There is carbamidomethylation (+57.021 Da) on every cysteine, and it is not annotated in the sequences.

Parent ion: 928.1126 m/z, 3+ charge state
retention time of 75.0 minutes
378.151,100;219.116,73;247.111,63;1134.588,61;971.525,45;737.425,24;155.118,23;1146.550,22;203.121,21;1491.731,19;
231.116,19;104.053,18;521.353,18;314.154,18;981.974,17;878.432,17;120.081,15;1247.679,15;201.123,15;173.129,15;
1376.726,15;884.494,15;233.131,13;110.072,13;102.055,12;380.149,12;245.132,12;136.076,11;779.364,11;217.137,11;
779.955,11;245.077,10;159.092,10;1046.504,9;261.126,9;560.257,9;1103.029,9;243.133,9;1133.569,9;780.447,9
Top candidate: M[+15.9949]VMISLEGEDGLDEIYSFSESLR[+10.0083]K[+8.0142]
ID confidence: 70%
Other candidates: MVM[+15.9949]ISLEGEDGLDEIYSFSESLR[+10.0083]K[+8.0142] (30%)
Protein: X-ray repair cross-complementing protein 5 (XRCC5, P13010) | Protein positions: 210-233 | Precursor neutral mass: 2781.316 Da
Fragment annotation, taking the likeliest candidate:
378.151,100 [b3];219.116,73 [a2];247.111,63 [b2];1134.588,61 [y9];971.525,45 [y8];737.425,24 [y6];155.118,23 [unknown];1146.550,22 [y20++];203.121,21 [int(VM-CO)];1491.731,19 [y12];
231.116,19 [int(VM)];104.053,18 [Imm-M];521.353,18 [y4];314.154,18 [b3-CH4SO];981.974,17 [y17++];878.432,17 [unknown];120.081,15 [Imm-F];1247.679,15 [y10];201.123,15 [int(IS)];173.129,15 [int(IS-CO)];
1376.726,15 [y11];884.494,15 [y7];233.131,13 [unknown];110.072,13 [unknown];102.055,12 [Imm-E];380.149,12 [unknown];245.132,12 [int(MI)];136.076,11 [Imm-Y];779.364,11 [unknown];217.137,11 [int(MI-CO)];
779.955,11 [unknown];245.077,10 [int(ED)];159.092,10 [unknown];1046.504,9 [y18++];261.126,9 [unknown];560.257,9 [b5-H2O];1103.029,9 [y19++];243.133,9 [int(LE)];1133.569,9 [unknown];780.447,9 [unknown]

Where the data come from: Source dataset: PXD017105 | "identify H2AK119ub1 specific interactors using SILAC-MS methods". The biological material was derived from Homo sapiens. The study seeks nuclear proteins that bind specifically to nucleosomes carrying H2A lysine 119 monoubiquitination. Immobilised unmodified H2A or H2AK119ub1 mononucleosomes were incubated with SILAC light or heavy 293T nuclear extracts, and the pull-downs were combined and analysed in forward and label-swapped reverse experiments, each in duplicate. The sample: strain: HEK293T; material: nuclear extract pull-down; extract: mononucleosome pull-down, in-gel digest; bait: H2AK119ub1 mononucleosome and unmodified H2A mononucleosome mixed. Protease for the digest: trypsin. The measurements used Q Exactive as the mass spectrometer and HCD for fragmentation.